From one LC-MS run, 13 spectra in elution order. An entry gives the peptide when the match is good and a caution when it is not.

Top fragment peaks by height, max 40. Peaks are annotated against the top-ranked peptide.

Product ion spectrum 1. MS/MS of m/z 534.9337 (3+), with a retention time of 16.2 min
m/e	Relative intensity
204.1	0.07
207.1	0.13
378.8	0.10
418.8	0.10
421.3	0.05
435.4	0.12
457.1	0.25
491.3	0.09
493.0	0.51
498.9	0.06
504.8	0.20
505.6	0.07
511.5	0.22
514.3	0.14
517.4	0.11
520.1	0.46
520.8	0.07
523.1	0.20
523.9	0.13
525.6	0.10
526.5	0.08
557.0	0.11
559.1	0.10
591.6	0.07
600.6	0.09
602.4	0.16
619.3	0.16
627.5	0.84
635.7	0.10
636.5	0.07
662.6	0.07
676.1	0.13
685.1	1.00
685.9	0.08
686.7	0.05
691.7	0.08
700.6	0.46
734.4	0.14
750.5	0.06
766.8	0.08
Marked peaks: no assignments
Likeliest peptide: no peptide assigned

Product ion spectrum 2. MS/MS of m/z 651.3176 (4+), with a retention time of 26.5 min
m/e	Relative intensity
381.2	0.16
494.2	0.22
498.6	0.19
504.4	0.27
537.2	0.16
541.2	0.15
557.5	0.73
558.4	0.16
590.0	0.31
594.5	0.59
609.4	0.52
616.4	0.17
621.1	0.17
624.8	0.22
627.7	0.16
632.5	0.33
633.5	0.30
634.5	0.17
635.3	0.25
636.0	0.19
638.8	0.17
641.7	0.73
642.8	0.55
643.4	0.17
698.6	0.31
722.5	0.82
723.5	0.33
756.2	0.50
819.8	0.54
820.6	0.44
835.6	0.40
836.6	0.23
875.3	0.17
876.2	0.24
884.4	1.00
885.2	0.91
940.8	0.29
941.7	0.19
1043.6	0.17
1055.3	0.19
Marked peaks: 381.2 (y3) | 494.2 (y4) | 590.0 (b15^3) | 609.4 (y5) | 632.5 (b11-18^2) | 641.7 (b11^2) | 698.6 (b12^2 or y18-18^3) | 722.5 (y6) | 723.5 (y6+i) | 756.2 (b13^2) | 835.6 (y7) | 836.6 (y7+i) | 884.4 (b15^2) | 940.8 (b16^2) | 1055.3 (b18^2)
Likeliest peptide: RGM(ox)MTTVHSYTN(deam)DQQILDLPHK [20%] or RGMM(ox)TTVHSYTNDQQ(deam)ILDLPHK [15%] or RGM(ox)MTTVHSYTNDQQILDLPHK as its M+1 isotope [15%] or RGM(ox)MTTVHSYTNDQQ(deam)ILDLPHK [15%]

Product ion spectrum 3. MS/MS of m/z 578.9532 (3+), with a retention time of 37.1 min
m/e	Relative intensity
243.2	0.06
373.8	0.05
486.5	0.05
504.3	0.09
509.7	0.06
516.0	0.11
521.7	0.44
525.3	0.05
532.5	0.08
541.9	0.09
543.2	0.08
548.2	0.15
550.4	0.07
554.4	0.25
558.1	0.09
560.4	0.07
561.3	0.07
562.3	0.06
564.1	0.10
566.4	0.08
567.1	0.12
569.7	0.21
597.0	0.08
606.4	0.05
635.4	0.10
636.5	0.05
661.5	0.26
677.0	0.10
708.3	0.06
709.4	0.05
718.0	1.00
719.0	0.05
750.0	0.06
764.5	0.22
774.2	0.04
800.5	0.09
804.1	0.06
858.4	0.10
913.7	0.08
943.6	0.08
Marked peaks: 373.8 (y6-18^2) | 504.3 (y4) | 521.7 (y12^3) | 525.3 (b4-18) | 532.5 (y8^2) | 541.9 (b8-18^2) | 543.2 (b4) | 597.0 (y9^2) | 635.4 (y5) | 636.5 (y5+i) | 661.5 (y10^2) | 718.0 (y11^2) | 764.5 (y6) | 858.4 (b6)
Likeliest peptide: (cam)-DKLEEWIEMSNRK [35%] or D(cam)KLEEWIEMSNRK [30%] or DK(cam)LEEWIEMSNRK [10%]

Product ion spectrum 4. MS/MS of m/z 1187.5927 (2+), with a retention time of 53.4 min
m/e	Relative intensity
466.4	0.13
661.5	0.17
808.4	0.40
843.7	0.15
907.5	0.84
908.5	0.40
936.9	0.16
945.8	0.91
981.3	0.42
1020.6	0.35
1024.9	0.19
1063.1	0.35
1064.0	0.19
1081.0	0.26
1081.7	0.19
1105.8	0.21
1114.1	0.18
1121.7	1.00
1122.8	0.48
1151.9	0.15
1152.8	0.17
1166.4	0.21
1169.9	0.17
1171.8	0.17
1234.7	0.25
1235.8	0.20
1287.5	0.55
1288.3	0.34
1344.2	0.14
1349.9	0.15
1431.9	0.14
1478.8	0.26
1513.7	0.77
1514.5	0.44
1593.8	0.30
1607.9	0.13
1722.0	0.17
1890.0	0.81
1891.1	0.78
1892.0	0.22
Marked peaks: 466.4 (b5-18) | 661.5 (y6) | 808.4 (y7) | 907.5 (y8) | 908.5 (y8+i) | 945.8 (y17^2) | 981.3 (y18^2) | 1020.6 (y9) | 1024.9 (y19^2) | 1081.0 (y20^2) | 1121.7 (y10) | 1122.8 (y10+i) | 1234.7 (y11) | 1235.8 (y11+i) | 1349.9 (y12) | 1478.8 (y13) | 1607.9 (y14) | 1722.0 (y15) | 1890.0 (y17) | 1891.1 (y17+i)
Likeliest peptide: VIISAPANEEDITIVM(ox)GVNEDK as its M+1 isotope [50%] or VIISAPAN(deam)EEDITIVM(ox)GVNEDK [35%]

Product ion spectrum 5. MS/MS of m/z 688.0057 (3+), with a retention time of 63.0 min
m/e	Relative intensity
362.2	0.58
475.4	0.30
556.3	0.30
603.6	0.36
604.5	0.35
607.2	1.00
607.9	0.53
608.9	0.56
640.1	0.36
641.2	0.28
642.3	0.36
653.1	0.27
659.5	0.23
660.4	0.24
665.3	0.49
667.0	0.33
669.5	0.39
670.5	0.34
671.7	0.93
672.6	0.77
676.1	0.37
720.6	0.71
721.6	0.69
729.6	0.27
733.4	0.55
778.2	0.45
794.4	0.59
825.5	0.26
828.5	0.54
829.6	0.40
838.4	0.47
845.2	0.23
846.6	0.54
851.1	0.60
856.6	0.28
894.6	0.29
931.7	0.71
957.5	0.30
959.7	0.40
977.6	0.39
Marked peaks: 362.2 (y3) | 475.4 (y4) | 608.9 (b11^2) | 642.3 (b6) | 660.4 (y11^2) | 665.3 (b12^2) | 733.4 (y6) | 794.4 (b14^2) | 846.6 (y7) | 851.1 (b15^2) | 856.6 (b8) | 894.6 (b16^2) | 931.7 (y16^2) | 957.5 (b9) | 977.6 (y8)
Likeliest peptide: (+26)-SSPNTETLTQMIEEISQK [80%]

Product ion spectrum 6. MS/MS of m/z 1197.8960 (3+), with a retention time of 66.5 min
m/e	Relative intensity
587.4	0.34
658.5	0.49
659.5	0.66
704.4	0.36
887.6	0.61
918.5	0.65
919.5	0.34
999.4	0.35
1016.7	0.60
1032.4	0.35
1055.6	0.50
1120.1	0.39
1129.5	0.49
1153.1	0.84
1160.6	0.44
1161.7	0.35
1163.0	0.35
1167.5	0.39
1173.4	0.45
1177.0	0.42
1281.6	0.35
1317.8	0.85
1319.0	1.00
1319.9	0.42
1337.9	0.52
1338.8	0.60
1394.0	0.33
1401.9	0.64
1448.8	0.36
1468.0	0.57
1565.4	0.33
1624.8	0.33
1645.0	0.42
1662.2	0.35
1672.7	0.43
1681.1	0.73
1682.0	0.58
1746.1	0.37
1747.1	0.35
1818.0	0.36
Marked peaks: 587.4 (y5) | 658.5 (y6) | 659.5 (y12^2) | 704.4 (b6) | 918.5 (b8) | 919.5 (b8+i) | 1129.5 (y10) | 1160.6 (b10) | 1161.7 (b10+i) | 1317.8 (y12) | 1337.9 (y24^2) | 1401.9 (b12) | 1468.0 (b26^2) | 1565.4 (y28^2) | 1681.1 (b30^2) | 1818.0 (b16)
Likeliest peptide: M(ox)SDLLQDVNQQLDQ(deam)TANTLESTDQDIANQIRG [20%] or M(ox)SDLLQDVNQ(deam)QLDQTANTLESTDQDIANQIRG [15%] or M(ox)SDLLQDVNQQ(deam)LDQTANTLESTDQDIANQIRG [15%] or M(ox)SDLLQDVNQQLDQTAN(deam)TLESTDQDIANQIRG [10%]

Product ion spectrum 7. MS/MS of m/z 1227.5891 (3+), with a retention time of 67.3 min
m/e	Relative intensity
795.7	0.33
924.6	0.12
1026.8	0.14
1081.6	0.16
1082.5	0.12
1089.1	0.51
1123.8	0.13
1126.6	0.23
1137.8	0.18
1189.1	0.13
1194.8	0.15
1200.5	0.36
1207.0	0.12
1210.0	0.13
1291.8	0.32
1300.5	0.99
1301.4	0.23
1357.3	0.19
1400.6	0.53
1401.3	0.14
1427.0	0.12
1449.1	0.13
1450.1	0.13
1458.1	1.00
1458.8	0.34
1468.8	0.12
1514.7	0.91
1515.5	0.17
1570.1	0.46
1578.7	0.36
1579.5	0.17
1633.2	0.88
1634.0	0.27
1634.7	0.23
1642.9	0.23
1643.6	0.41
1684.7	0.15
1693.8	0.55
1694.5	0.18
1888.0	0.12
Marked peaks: 795.7 (y7) | 924.6 (y8) | 1081.6 (b9) | 1082.5 (b9+i) | 1137.8 (y10) | 1194.8 (b10) | 1200.5 (y21^2) | 1300.5 (y23^2) | 1357.3 (y24^2) | 1400.6 (y25^2) | 1458.1 (y26^2) | 1468.8 (y13) | 1514.7 (y27^2) | 1570.1 (y28-18^2) | 1578.7 (y28^2) | 1643.6 (y29^2) | 1693.8 (y30^2)
Likeliest peptide: M(ox)FTEQLDSIISFAEELNEVN(deam)TDNVEPTTHVLK [45%] or M(ox)FTEQLDSIISFAEELNEVNTDN(deam)VEPTTHVLK [25%] or M(ox)FTEQLDSIISFAEELN(deam)EVNTDNVEPTTHVLK [15%]

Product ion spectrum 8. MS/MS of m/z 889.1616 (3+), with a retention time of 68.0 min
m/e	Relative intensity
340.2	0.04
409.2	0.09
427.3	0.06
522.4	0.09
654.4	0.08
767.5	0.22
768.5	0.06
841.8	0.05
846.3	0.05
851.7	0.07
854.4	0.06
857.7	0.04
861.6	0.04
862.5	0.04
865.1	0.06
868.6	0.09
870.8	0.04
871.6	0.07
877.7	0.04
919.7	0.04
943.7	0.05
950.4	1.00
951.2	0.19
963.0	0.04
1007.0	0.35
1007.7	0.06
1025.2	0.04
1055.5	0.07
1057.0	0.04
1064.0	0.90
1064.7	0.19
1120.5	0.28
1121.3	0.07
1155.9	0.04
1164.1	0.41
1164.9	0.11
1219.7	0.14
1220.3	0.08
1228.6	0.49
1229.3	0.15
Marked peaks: 340.2 (b3) | 409.2 (b4-18) | 427.3 (b4) | 522.4 (b5-18) | 654.4 (b6) | 767.5 (b7) | 768.5 (b7+i) | 865.1 (b15-18^2) | 919.7 (y8) | 950.4 (y16^2) | 1007.0 (y17^2) | 1064.0 (y18^2) | 1120.5 (y19^2) | 1164.1 (y20^2) | 1219.7 (y21-18^2 or y21-17^2) | 1228.6 (y21^2)
Likeliest peptide: (+26)-LAESLNLPLEQIMHMPQHILLAK [40%]

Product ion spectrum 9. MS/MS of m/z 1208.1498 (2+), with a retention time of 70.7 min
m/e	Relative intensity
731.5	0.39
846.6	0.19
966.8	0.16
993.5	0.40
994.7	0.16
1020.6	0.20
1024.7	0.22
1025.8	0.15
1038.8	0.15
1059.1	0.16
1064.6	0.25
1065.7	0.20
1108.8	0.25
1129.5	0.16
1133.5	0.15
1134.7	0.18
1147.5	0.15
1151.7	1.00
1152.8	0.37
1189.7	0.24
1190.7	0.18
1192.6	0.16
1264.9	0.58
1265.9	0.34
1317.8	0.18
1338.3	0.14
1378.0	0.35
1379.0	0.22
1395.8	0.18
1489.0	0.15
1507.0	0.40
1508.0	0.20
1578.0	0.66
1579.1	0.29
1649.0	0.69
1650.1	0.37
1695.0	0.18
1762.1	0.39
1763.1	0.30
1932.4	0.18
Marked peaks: 731.5 (y6) | 846.6 (y7) | 966.8 (y18^2) | 993.5 (y8) | 994.7 (y8+i) | 1038.8 (b12) | 1059.1 (y20^2) | 1064.6 (y9) | 1065.7 (y9+i) | 1108.8 (y21^2) | 1134.7 (y10-17 or b13-17) | 1151.7 (y10) | 1152.8 (y10+i) | 1264.9 (b14 or y11) | 1378.0 (y12) | 1379.0 (y12+i) | 1489.0 (y13-18) | 1507.0 (y13) | 1508.0 (y13+i) | 1578.0 (y14) | 1579.1 (y14+i) | 1649.0 (y15) | 1650.1 (y15+i) | 1762.1 (y16) | 1763.1 (y16+i) | 1932.4 (y18)
Likeliest peptide: AGAVNAGLLAAQ(deam)ILSAFDEDLARK [95%]

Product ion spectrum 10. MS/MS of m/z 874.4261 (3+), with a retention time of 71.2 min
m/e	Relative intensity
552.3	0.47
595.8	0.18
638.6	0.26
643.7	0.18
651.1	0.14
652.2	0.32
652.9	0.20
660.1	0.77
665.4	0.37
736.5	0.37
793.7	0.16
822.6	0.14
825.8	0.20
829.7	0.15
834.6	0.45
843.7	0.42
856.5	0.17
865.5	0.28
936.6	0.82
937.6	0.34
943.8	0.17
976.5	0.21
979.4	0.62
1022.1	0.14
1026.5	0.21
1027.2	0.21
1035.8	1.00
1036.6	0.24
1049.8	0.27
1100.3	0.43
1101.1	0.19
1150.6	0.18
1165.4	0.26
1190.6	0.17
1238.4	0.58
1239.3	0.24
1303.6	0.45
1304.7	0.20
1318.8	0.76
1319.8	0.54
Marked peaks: 552.3 (y4) | 595.8 (b10^2) | 651.1 (y12-18^2) | 652.2 (b11^2) | 660.1 (y12^2) | 665.4 (y5) | 736.5 (y6) | 834.6 (b15-18^2) | 843.7 (b15^2) | 865.5 (y7) | 936.6 (y8) | 937.6 (y8+i) | 943.8 (b17^2) | 976.5 (b8) | 979.4 (b18^2) | 1035.8 (b19^2) | 1049.8 (y9) | 1100.3 (b20^2) | 1150.6 (y10) | 1190.6 (b10) | 1238.4 (b22^2) | 1303.6 (b11) | 1304.7 (b11+i) | 1318.8 (y12) | 1319.8 (y12+i)
Likeliest peptide: EERM(ox)EN(deam)GIVDLPATLAEALEEFK [90%]

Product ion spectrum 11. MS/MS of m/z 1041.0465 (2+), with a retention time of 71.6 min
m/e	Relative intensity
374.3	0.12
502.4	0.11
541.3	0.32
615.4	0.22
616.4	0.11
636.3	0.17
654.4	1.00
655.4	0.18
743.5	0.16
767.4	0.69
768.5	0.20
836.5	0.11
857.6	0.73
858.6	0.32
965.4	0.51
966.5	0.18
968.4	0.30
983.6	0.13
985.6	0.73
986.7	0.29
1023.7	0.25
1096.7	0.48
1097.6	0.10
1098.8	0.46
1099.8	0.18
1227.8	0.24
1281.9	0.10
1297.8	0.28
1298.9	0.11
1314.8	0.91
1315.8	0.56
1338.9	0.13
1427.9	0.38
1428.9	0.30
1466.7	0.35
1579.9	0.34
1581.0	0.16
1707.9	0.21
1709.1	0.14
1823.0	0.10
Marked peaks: 374.3 (y3) | 502.4 (y4) | 541.3 (b5) | 615.4 (y5) | 616.4 (y5+i) | 636.3 (b6-18) | 654.4 (b6) | 655.4 (b6+i) | 743.5 (y6) | 767.4 (b7) | 768.5 (b7+i) | 836.5 (b8-18) | 857.6 (y7) | 858.6 (y7+i) | 983.6 (b9) | 985.6 (y8) | 986.7 (y8+i) | 1096.7 (b10) | 1097.6 (b10+i) | 1098.8 (y9) | 1099.8 (y9+i) | 1227.8 (y10) | 1297.8 (y11-17) | 1298.9 (y11-17+i) | 1314.8 (y11) | 1315.8 (y11+i) | 1338.9 (b12) | 1427.9 (y12) | 1428.9 (y12+i) | 1466.7 (b13) | 1579.9 (b14) | 1581.0 (b14+i) | 1707.9 (b15) | 1709.1 (b15+i)
Likeliest peptide: (+26)-EGAEQIISEIQNQLQNLK [85%]

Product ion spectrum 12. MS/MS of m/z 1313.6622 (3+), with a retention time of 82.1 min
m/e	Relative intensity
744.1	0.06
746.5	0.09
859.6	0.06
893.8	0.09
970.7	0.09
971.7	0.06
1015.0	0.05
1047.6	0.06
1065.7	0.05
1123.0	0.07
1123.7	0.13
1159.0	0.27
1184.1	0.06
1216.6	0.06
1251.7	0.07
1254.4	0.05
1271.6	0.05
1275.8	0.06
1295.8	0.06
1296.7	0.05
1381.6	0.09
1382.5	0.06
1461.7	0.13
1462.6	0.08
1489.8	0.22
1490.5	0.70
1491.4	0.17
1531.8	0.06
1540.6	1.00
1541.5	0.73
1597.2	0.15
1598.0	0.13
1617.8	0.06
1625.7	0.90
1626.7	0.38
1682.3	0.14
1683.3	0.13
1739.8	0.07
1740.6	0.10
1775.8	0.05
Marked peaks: 746.5 (b7) | 859.6 (b8) | 893.8 (y17^2) | 970.7 (y9) | 971.7 (y9+i) | 1123.7 (y22^2) | 1159.0 (y23^2) | 1184.1 (y35^3) | 1251.7 (y25^2) | 1271.6 (y12) | 1381.6 (y27^2) | 1461.7 (y28^2) | 1490.5 (y29^2) | 1531.8 (y30-18^2) | 1540.6 (y30^2) | 1597.2 (y31^2) | 1625.7 (y32^2) | 1682.3 (y33^2) | 1739.8 (y34^2) | 1775.8 (y35^2)
Likeliest peptide: FLEADIGITGC(cam)NFAIADTGSVSLVTN(deam)EGN(deam)GRLVSTLPK [40%] or FLEADIGITGC(cam)N(deam)FAIADTGSVSLVTNEGN(deam)GRLVSTLPK [25%]

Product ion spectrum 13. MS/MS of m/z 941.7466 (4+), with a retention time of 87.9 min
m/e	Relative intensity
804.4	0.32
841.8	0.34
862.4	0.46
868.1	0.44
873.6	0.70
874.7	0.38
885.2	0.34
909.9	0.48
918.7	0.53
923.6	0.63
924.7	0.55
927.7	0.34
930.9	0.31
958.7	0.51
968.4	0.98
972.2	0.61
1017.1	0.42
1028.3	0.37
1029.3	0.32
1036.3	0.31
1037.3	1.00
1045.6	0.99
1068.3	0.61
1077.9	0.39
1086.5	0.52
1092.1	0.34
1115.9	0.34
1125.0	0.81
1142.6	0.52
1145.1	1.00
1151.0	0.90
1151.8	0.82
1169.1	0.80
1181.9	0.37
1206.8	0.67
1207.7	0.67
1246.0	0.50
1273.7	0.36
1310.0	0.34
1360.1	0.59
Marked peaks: 873.6 (y8) | 874.7 (y8+i) | 918.7 (b18^2) | 968.4 (b19^2) | 1045.6 (y10) | 1068.3 (b21^2) | 1125.0 (b22^2) | 1181.9 (b23^2) | 1246.0 (b24^2) | 1273.7 (y12) | 1360.1 (b26^2)
Likeliest peptide: LN(deam)GGAMRVPTPNVSLVDLVAELNQEVTAEEVNAALK as its M+1 isotope [50%]

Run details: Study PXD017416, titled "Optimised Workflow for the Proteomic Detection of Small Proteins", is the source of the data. The sample was taken from Bacillus subtilis subsp. subtilis str. 168. Sample details: strain: 168 trp+; material: cells (intracellular proteins); extract: Lys-C digest; method: LTQ Orbitrap Elite, CID. The fragments were produced by CID. Fragments were measured at unit resolution, so match them within 0.5 m/z.